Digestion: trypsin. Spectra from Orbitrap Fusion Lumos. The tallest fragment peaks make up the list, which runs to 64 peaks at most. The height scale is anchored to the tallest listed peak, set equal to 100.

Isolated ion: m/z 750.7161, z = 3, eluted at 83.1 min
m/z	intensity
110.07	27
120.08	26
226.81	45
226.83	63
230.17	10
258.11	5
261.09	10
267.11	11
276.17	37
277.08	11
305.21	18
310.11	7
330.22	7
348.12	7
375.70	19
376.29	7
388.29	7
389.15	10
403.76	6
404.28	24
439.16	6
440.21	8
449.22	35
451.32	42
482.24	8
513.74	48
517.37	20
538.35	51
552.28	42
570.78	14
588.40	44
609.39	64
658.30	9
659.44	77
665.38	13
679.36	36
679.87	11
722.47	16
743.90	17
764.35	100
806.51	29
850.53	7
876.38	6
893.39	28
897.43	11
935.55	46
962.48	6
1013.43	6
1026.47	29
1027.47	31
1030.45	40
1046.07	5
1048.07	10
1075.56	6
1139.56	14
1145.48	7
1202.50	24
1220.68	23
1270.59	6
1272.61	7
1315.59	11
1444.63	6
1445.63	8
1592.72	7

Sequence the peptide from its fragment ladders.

In neutral form, the 3+ precursor at m/z 750.7161 has a mass of 2249.126 Da.

y fragments, read from the C-terminus, starting with one water and one proton (19.018):
y2 276.17: +257.15 = a gap that may be R + T (this step gives no order)
y4 552.28: +276.11 = a gap that may be E + F (this step gives no order)
y6 764.35: +212.07 = a gap that may be D + P (this step gives no order)
y7 893.39: +129.04 = E
y8 1030.45: +137.06 = H
y9 1145.48: +115.03 = D
y10 1202.50: +57.02 = G
y11 1315.59: +113.09 = L/I
y12 1444.63: +129.04 = E
Between the last y ion and the whole peptide (MH+): 805.50 = residues left unassigned

b ions, from the N-terminus, starting at a proton (1.007):
b1 404.28: +403.27 = V with the terminal +304.21
b2 517.37: +113.09 = L/I
b3 588.40: +71.03 = A
b4 659.44: +71.04 = A
b5 806.51: +147.07 = F
b6 935.55: +129.04 = E
b? 1220.68: +285.13 = a gap that may be E + R, or V + W (this step gives no order)

That gives (tmtpro)-VLAAFELGDHE<212.07><276.11><257.15>; these steps do not settle the rest. Mass does not tell L from I, so L stands for either.

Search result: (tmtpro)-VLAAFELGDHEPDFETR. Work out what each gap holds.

212.07: PD, 212.080 by calculation
276.11: FE, 276.111 by calculation
257.15: TR, 257.149 by calculation
Whole peptide: calculated 2249.129 Da, measured 2249.126.

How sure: 99%
Peak annotations:
ion	m/z
y2	276.17
y4	552.28
y6	764.35
y7	893.39
y8	1030.45
y9	1145.48
y10	1202.50
y11	1315.59
y11++	658.30
y12	1444.63
b1	404.28
b2	517.37
b3	588.40
b4	659.44
b5	806.51
b6	935.55
b9	1220.68
b11++	743.90
y8-NH3	1013.43
a1	376.29
int. HE	267.11
int. GDH	310.11
int. GDHE	439.16
imm. H	110.07
imm. F	120.08
intact tag	305.21
y12 13C	1445.63
Likely also present: (tmtpro)-STGEAM(ox)ELMEQLASK(tmtpro), charge 3, m/z 750.39; its peaks: y1 451.32, y2 538.35, y3 609.39, y4 722.47, y5 850.53, b6 897.43, b7 1026.47, b8 1139.56, b9 1270.59